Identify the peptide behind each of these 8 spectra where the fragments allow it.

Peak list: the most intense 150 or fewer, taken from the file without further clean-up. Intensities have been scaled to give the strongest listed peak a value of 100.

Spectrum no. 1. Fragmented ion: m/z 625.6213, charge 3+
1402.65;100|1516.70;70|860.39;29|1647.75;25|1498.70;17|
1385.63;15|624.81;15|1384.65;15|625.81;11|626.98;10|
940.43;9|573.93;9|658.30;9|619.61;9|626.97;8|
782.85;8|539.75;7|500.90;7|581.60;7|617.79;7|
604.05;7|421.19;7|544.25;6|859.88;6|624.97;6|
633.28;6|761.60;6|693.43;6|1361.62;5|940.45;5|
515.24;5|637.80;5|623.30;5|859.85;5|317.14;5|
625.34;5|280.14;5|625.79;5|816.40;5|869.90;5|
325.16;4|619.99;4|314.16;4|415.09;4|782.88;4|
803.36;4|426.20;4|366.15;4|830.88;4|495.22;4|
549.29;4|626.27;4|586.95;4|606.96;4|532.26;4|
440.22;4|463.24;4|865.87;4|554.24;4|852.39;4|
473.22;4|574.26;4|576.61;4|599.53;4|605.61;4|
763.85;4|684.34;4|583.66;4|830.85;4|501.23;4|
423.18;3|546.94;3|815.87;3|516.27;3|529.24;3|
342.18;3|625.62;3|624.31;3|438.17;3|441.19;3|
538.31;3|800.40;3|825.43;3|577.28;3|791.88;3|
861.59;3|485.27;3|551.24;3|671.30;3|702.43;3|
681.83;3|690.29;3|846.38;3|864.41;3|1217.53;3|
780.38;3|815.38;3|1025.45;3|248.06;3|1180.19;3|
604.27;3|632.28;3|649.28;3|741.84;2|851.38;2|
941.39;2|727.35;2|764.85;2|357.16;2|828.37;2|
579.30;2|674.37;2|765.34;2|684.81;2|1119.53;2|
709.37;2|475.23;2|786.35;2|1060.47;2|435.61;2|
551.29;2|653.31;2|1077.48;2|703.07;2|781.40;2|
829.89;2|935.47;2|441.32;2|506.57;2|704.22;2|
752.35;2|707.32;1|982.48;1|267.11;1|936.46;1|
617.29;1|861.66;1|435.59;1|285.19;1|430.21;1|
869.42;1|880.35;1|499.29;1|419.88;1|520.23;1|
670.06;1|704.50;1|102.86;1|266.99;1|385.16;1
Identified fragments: 267.11 [y(2)-NH3], 366.15 [internal GGNH], 421.19 [y(3)], 473.22 [b(5)], 501.23 [internal EHPH], 520.23 [internal PHGGGN], 619.61 [prec-H2O 3+], 625.62 [prec 3+], 649.28 [y(6)], 653.31 [y(12) 2+], 780.38 [b(8)-H2O], 815.38 [y(15)-H2O 2+], 815.87 [y(15)-NH3 2+], 851.38 [b(17)-H2O 2+], 859.88 [y(16) 2+], 860.39 [b(17) 2+], 940.43 [y(9)], 1060.47 [y(10)-NH3], 1077.48 [y(10)], 1384.65 [y(13)-H2O], 1385.63 [y(13)-NH3], 1402.65 [y(13)], 1498.70 [y(14)-H2O], 1516.70 [y(14)], 1647.75 [y(15)]
Suggested sequence: GVAMNPVEHPHGGGNHQH (0.65)

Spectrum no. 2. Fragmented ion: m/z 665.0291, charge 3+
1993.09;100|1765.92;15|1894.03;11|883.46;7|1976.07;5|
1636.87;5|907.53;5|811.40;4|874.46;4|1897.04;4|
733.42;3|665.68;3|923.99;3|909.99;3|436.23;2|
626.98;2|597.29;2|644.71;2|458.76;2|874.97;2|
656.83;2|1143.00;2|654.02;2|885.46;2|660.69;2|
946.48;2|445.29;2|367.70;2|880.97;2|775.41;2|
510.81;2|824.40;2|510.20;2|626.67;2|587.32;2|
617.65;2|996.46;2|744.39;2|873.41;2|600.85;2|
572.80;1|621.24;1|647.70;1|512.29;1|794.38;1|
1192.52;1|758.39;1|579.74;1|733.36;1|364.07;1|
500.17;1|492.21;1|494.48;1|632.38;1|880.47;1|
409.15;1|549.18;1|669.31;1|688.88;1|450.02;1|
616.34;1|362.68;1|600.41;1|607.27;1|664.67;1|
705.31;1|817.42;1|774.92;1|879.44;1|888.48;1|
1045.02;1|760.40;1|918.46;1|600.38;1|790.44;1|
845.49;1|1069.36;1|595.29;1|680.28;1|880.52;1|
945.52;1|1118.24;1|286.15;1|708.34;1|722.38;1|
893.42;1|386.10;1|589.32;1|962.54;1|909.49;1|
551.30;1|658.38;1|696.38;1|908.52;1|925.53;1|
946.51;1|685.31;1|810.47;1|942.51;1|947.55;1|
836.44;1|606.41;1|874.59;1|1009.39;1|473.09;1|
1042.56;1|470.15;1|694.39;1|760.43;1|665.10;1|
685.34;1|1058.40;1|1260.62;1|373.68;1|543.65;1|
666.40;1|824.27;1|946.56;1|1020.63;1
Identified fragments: 436.23 [y(7)-NH3 2+], 600.38 [y(5)], 760.40 [y(6)], 775.41 [b(13) 2+], 790.44 [y(13) 2+], 874.46 [y(15)-H2O 2+], 874.97 [y(15)-H2O 2+ 13C], 880.47 [b(15) 2+], 880.97 [b(15) 2+ 13C], 883.46 [y(15) 2+], 888.48 [y(7)], 918.46 [b(8)-NH3], 923.99 [b(16) 2+], 945.52 [y(8)], 1636.87 [y(14)], 1765.92 [y(15)], 1894.03 [y(16)], 1993.09 [prec]
Suggested sequence: VKEGDH(cam)VIIGQC(cam)RPLSK (0.50) / VKEGD(cam)HVIIGQC(cam)RPLSK (0.15)

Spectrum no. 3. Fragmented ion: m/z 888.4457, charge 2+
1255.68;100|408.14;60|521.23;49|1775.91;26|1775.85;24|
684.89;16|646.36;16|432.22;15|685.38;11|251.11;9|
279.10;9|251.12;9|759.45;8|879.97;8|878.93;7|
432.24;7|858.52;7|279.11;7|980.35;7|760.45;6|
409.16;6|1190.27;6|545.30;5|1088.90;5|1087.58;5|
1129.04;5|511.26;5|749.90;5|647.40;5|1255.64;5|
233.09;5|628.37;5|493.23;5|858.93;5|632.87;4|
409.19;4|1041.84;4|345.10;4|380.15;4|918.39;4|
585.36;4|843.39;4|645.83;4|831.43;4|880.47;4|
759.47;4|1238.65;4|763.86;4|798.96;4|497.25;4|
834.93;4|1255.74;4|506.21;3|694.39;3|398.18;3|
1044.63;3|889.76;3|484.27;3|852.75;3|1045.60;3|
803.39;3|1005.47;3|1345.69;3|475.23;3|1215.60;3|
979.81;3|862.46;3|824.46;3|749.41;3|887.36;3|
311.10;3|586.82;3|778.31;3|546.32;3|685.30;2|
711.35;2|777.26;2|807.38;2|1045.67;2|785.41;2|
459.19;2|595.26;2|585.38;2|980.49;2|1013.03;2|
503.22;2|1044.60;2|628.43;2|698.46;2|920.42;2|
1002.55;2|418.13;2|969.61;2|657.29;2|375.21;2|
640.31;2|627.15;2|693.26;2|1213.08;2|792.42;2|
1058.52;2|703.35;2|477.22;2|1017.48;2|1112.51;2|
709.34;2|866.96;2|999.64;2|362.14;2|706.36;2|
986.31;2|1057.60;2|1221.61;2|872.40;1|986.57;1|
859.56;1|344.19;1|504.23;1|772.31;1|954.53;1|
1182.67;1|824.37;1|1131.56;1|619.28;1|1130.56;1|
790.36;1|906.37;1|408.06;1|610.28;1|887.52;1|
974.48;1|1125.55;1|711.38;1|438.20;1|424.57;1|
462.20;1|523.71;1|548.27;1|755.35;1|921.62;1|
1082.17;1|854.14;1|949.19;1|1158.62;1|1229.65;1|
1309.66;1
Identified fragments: 251.11 [a(2)], 279.10 [b(2)], 375.21 [y(3)], 380.15 [a(3)], 408.14 [b(3)], 432.22 [y(4)], 493.23 [a(4)], 503.22 [b(4)-H2O], 504.23 [b(4)-H2O 13C], 521.23 [b(4)], 545.30 [y(5)], 646.36 [y(6)], 684.89 [y(13) 2+], 749.41 [y(14) 2+], 759.45 [y(7)], 760.45 [y(7) 13C], 772.31 [b(7)-H2O], 858.52 [y(8)], 918.39 [b(8)], 986.57 [y(9)], 1017.48 [b(9)], 1112.51 [b(10)-H2O], 1130.56 [b(10)], 1131.56 [b(10) 13C], 1158.62 [y(11)], 1238.65 [y(12)-NH3], 1255.68 [y(12)]
Suggested sequence: N(deam)YELPDGQVITIGAER (0.90)
Formula: C77H122N20O28 | Mass error: +1.7 ppm | Order not fixed by the main ion series: N1-Y2, D6-G7, A14-R16

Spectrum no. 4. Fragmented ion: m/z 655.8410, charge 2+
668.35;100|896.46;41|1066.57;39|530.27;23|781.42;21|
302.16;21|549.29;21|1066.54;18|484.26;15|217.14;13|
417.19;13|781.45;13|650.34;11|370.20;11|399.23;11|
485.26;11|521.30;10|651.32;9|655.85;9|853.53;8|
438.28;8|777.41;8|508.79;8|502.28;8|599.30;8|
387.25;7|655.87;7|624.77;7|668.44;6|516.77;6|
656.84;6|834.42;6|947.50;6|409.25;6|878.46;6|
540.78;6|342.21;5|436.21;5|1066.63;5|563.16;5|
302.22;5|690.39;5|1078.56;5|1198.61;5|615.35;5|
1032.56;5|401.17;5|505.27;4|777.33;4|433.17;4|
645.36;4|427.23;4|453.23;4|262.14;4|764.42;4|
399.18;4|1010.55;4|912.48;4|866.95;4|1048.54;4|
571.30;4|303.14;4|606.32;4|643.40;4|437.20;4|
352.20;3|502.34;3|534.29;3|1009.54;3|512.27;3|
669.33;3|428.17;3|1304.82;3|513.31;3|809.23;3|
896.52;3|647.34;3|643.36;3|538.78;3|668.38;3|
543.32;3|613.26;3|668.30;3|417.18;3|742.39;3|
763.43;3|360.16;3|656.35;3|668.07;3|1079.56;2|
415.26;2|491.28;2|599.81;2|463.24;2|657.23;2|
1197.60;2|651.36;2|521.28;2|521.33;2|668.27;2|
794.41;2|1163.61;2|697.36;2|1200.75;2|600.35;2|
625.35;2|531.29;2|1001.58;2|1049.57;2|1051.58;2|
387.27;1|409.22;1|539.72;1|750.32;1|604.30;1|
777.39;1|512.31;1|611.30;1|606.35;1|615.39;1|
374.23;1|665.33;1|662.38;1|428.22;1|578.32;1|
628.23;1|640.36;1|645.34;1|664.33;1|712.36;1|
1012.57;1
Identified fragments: 302.16 [b(3)], 342.21 [internal LDL], 352.20 [y(3)-H2O], 370.20 [y(3)], 399.23 [internal GLDL], 409.22 [y(4)-H2O], 427.23 [y(4)], 484.26 [y(5)], 505.27 [y(10) 2+], 530.27 [b(5)], 549.29 [internal PSGGHL], 571.30 [y(6)], 599.30 [y(12) 2+], 625.35 [b(6)-H2O], 643.36 [b(6)], 647.34 [prec-NH3 2+], 650.34 [y(7)-H2O], 655.85 [prec 2+], 656.35 [prec 2+ 13C], 668.35 [y(7)], 763.43 [y(8)-H2O], 781.42 [y(8)], 896.46 [y(9)], 1009.54 [y(10)], 1010.55 [y(10) 13C], 1048.54 [y(11)-H2O], 1066.54 [y(11)], 1078.56 [b(11)], 1079.56 [b(11) 13C], 1197.60 [y(12)]
Suggested sequence: IMGLDLPSGGHLT (0.99)
Formula: C57H95N15O18S | Mass error: -2.0 ppm | Order not fixed by the main ion series: L12-T13

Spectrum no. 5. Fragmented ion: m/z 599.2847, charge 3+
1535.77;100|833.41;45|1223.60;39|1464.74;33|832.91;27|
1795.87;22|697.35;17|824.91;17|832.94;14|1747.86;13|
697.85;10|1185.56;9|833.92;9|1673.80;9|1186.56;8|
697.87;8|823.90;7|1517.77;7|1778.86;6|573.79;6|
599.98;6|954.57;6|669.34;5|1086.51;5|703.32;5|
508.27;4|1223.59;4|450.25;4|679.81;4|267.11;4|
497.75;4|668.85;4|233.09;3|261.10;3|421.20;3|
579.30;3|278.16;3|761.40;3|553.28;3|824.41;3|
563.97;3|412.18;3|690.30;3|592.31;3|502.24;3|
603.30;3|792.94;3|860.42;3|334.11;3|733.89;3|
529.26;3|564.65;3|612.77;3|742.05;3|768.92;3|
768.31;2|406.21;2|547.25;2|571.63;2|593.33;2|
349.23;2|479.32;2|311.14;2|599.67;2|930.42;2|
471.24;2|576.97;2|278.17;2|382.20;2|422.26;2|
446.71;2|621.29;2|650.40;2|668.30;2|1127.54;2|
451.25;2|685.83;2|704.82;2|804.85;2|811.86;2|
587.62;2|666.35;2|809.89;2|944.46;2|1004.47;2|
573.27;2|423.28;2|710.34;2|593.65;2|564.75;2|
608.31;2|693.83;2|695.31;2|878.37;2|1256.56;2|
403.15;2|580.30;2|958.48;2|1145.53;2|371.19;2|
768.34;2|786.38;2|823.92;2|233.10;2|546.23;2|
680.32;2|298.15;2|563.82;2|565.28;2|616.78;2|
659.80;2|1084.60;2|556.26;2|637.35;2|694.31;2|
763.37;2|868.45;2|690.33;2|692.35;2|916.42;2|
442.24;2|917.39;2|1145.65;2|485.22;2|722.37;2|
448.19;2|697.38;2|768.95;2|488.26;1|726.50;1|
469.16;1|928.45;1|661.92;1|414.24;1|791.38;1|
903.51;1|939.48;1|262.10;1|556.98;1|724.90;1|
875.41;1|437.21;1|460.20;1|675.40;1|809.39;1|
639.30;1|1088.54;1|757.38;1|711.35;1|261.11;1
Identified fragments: 233.10 [a(2)], 261.10 [b(2)], 573.27 [b(6)], 592.31 [y(5)], 603.30 [y(10)-H2O 2+], 659.80 [b(12) 2+], 668.85 [y(11) 2+], 694.31 [b(13)-H2O 2+], 697.35 [y(12) 2+], 697.85 [y(12) 2+ 13C], 703.32 [b(13) 2+], 710.34 [b(7)], 823.90 [y(15)-H2O 2+], 824.41 [y(15)-NH3 2+], 832.91 [y(15) 2+], 833.41 [y(15) 2+ 13C], 833.92 [y(15) 2+ 13C2], 939.48 [y(8)-H2O], 1086.51 [y(9)], 1223.59 [y(10)], 1464.74 [y(13)], 1517.77 [y(14)-H2O], 1535.77 [y(14)]
Suggested sequence: MEAAGIHETTYNSIMK (0.75)

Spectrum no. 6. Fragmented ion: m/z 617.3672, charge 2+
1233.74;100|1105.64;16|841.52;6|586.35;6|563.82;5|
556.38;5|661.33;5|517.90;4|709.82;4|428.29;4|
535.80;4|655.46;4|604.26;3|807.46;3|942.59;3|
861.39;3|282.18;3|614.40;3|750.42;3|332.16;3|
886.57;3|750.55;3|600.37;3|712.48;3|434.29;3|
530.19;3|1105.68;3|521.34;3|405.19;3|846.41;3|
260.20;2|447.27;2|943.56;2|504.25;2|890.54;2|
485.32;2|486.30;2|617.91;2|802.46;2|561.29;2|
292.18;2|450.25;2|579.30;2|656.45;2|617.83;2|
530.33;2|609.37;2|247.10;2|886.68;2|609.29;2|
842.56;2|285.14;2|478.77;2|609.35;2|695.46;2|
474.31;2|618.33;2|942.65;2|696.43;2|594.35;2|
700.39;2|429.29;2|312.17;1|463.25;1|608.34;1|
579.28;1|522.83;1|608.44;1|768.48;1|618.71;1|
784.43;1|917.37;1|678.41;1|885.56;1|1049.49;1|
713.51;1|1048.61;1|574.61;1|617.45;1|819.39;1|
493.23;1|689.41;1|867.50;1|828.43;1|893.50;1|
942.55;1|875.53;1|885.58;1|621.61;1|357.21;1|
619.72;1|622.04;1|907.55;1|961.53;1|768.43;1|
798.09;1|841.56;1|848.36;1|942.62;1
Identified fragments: 260.20 [y(2)], 428.29 [y(4)], 478.77 [b(8)-H2O 2+], 535.80 [b(9)-NH3 2+], 556.38 [y(5)], 579.28 [b(4)], 655.46 [y(6)], 661.33 [b(5)-NH3], 841.52 [y(7)], 1105.64 [y(9)], 1233.74 [prec]
Suggested sequence: KYTE(cam)VKPALK (0.35)

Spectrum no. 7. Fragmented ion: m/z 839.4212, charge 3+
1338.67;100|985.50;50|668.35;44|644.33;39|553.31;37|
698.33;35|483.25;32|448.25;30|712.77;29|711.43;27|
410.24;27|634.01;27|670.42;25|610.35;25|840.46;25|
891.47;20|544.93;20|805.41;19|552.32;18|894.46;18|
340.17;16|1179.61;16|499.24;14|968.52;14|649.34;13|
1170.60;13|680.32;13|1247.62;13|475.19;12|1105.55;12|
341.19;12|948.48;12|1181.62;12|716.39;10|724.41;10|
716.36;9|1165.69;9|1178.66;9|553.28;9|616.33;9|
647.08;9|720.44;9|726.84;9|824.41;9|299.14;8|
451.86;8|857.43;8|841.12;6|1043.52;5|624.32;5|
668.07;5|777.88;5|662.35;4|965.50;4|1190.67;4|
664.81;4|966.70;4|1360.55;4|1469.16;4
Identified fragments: 410.24 [internal PVAAA], 644.33 [y(6)], 680.32 [b(10)-H2O], 698.33 [b(10)], 857.43 [y(9)], 894.46 [b(12)], 948.48 [b(13)-NH3], 965.50 [b(13)], 985.50 [y(11)], 1170.60 [y(14)], 1338.67 [y(16)]
Suggested sequence: NVGAGGGGGAPVAAAAPAAGGGAAAAPAAEEK (0.90)
Formula: C105H170N34O38 | Mass error: +0.1 ppm | Protein's organism: Arabidopsis thaliana | Order not fixed by the main ion series: N1-A10, P11-V12, P17-A18, A19-G21, G22-A23, P27-K32

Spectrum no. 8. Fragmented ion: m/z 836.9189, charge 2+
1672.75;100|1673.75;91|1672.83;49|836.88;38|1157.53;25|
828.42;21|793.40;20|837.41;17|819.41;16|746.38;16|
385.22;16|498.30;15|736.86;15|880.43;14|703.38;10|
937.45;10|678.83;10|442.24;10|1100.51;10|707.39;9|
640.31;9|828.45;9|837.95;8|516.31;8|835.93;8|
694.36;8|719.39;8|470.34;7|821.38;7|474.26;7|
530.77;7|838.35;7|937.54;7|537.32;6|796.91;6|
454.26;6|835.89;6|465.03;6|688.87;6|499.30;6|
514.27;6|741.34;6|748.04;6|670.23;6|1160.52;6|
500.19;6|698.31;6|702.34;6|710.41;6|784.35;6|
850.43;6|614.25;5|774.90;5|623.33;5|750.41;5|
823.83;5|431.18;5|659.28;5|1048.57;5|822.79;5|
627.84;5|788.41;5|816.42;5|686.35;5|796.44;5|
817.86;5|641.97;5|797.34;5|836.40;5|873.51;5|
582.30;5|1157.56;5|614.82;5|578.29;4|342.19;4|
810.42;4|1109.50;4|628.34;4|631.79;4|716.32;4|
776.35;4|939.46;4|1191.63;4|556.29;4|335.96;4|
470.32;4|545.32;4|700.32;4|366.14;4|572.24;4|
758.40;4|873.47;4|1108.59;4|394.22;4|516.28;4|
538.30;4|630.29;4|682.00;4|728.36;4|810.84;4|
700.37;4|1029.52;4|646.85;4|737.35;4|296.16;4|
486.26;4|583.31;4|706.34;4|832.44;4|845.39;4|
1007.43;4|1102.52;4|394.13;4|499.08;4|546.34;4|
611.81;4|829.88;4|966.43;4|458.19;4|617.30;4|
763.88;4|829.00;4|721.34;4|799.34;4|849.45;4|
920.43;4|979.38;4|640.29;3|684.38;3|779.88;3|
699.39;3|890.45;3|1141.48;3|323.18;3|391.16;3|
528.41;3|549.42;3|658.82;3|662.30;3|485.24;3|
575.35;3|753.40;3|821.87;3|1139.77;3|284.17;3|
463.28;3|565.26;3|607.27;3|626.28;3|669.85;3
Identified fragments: 366.14 [y(3)-NH3], 385.22 [b(4)-H2O], 498.30 [b(5)-H2O], 516.31 [b(5)], 565.26 [y(5)-NH3], 582.30 [y(5)], 694.36 [b(14)-NH3 2+], 728.36 [y(14)-NH3 2+], 736.86 [y(14) 2+], 746.38 [b(15) 2+], 776.35 [y(7)-NH3], 793.40 [y(7)], 828.42 [prec-NH3 2+], 880.43 [y(8)], 920.43 [y(9)-NH3], 937.45 [y(9)], 1100.51 [y(10)], 1157.53 [y(11)], 1672.83 [prec]
Suggested sequence: VTTTIGYGSPNKANSY (0.99)
Formula: C73H113N19O26 | Mass error: +7.7 ppm | Order not fixed by the main ion series: V1-T2, T3-I5, P10-N11, K12-S15

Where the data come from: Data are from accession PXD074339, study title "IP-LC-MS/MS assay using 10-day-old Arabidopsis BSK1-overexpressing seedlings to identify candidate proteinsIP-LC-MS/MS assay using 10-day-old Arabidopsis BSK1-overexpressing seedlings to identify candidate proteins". The sample was sourced from Arabidopsis thaliana. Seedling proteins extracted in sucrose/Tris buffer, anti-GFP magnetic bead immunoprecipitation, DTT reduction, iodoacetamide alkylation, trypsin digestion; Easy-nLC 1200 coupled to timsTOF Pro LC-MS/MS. Experimental condition: material: seedlings; time: 10 days; extract: anti-GFP immunoprecipitation. The digesting enzyme was trypsin. Note that the data were acquired on timsTOF Pro with CID fragmentation.